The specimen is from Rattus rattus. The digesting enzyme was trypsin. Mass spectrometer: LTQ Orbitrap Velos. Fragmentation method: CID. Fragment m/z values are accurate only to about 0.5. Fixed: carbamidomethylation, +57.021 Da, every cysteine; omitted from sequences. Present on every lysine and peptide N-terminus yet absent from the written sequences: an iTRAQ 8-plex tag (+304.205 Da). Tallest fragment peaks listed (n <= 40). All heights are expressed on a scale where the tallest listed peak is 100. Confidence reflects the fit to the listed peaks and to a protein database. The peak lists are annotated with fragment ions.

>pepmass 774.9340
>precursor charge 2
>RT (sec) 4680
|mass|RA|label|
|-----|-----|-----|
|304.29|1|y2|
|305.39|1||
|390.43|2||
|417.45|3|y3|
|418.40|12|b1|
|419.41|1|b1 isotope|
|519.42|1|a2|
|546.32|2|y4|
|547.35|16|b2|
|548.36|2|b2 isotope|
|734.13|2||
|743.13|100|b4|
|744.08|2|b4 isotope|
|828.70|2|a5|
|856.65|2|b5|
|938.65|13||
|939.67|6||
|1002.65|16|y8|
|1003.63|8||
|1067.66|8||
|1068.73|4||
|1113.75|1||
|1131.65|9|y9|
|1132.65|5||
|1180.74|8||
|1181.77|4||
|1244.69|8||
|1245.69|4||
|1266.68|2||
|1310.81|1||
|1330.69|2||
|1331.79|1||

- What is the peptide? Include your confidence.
  LEPVIM[+15.9949]ELER
Conf.: very high
Next best: nothing close

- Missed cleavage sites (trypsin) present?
  Missed cleavages: none.